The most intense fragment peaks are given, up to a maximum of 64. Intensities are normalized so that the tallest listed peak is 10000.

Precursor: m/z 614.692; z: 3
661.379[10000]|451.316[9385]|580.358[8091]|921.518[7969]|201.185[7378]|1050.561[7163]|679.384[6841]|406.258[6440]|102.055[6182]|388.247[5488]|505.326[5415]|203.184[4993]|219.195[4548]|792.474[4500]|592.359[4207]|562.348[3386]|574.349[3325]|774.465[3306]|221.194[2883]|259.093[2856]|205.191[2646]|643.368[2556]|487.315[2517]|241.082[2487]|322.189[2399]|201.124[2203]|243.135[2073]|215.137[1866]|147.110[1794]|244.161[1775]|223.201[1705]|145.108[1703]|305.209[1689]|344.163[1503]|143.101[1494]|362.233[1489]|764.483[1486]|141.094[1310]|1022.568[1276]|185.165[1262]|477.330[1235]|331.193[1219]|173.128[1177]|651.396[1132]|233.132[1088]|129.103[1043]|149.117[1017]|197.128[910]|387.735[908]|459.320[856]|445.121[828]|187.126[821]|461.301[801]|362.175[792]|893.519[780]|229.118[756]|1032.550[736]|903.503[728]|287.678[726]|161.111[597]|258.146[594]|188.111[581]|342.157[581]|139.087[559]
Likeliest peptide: (itraq8)-TVSSLEEIVEK(itraq8) (0.99)
Mods: an iTRAQ 8-plex tag on the N-terminus and an iTRAQ 8-plex tag on K11
Theoretical neutral mass: 1841.0607 Da
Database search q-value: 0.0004
Precursor neutral mass: 1841.054 Da
Fragment annotation:
661.379[10000] b4-H2O|451.316[9385] y1|580.358[8091] y2|921.518[7969] b6|201.185[7378] ?|1050.561[7163] b7|679.384[6841] b4|406.258[6440] b1|102.055[6182] imm E|388.247[5488] y4-NH3²⁺|505.326[5415] b2|203.184[4993] ?|219.195[4548] ?|792.474[4500] b5|592.359[4207] b3|562.348[3386] y2-H2O|574.349[3325] b3-H2O|774.465[3306] b5-H2O|221.194[2883] ?|259.093[2856] int EE|205.191[2646] ?|643.368[2556] ?|487.315[2517] b2-H2O|241.082[2487] int EE-H2O|322.189[2399] ?|201.124[2203] int SL|243.135[2073] int LE|215.137[1866] int LE-CO|147.110[1794] ?|244.161[1775] ?|223.201[1705] ?|145.108[1703] ?|305.209[1689] cleaved tag|344.163[1503] ?|143.101[1494] ?|362.233[1489] ?|764.483[1486] a5|141.094[1310] ?|1022.568[1276] a7|185.165[1262] ?|477.330[1235] a2|331.193[1219] ?|173.128[1177] int SL-CO|651.396[1132] a4|233.132[1088] ?|129.103[1043] ?|149.117[1017] ?|197.128[910] ?|387.735[908] ?|459.320[856] ?|445.121[828] ?|187.126[821] ?|461.301[801] ?|362.175[792] ?|893.519[780] a6|229.118[756] int VE|1032.550[736] b7-H2O|903.503[728] b6-H2O|287.678[726] ?|161.111[597] ?|258.146[594] ?|188.111[581] ?|342.157[581] ?|139.087[559] ?

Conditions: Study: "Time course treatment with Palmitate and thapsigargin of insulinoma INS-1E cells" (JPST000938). Origin (species): Rattus rattus. Recorded for this sample: material: INS-1E insulinoma cells; strain: INS-1E. Proteins were cut into peptides with trypsin. Precursors were fragmented using HCD; instrument: LTQ Orbitrap Velos.